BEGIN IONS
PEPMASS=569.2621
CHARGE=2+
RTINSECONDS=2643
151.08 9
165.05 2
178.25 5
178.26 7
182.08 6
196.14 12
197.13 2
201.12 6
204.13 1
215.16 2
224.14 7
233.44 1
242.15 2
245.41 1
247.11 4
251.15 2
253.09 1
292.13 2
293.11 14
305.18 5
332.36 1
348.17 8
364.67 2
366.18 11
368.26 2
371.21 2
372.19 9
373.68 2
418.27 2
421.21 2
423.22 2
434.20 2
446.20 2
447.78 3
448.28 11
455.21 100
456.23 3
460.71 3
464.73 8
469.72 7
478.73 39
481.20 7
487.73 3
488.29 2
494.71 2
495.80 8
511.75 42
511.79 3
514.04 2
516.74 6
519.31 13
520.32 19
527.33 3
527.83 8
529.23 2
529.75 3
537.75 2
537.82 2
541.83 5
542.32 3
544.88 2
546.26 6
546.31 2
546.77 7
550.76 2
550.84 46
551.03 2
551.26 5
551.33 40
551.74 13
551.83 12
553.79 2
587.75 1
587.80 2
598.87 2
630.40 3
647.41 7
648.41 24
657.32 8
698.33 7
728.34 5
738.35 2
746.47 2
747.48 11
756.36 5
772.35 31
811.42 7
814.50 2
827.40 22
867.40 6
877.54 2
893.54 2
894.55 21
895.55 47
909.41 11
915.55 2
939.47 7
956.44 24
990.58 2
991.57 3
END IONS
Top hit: DIHDKFAEY - firm, 99%
Modified residues: none; Explained intensity: 41%; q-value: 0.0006; Protein match: RNA-binding protein 8A (RBM8A, Q9Y5S9); Location: 88-96; Taxon: Homo sapiens; Precursor neutral mass: 1136.510 Da; Residues the ladder does not order: none
What each peak is:
y1	182.08
a2	201.12
internal-IH	251.15
internal-HD	253.09
y2-H2O	293.11
b3-H2O	348.17
b3	366.18
y7-H2O 2+	446.20
y7 2+	455.21
b8-H2O 2+	469.72
b8 2+	478.73
b4	481.20
y8 2+	511.75
y4	529.23
y5	657.32
b6-H2O	738.35
b6	756.36
y6	772.35
b7	827.40
y7	909.41
b8	956.44
Likely interfering peptide: QIFVKTLTGK [z=2] - y2 204.13, b2 242.15, y3 305.18, y4 418.27, b4 488.29, y5 519.31, y6 647.41, y7 746.47, y8 893.54

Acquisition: The sample was obtained from Homo sapiens. Tissue lysed in CHAPS buffer; HLA-I (W6/32) and HLA-II (Tü39/L243) immunoaffinity purification, TFA elution, ultrafiltration; some ZipTip C18 desalted, others direct injection; label-free DDA on Orbitrap Fusion Lumos. Sample details: material: brain tumor tissue; clinical group: medulloblastoma; extract: HLA class I immunoprecipitation (W6/32). Take into account that no protease digestion was applied to these peptides. Fragmentation was carried out by CID, with Orbitrap Fusion Lumos as the instrument.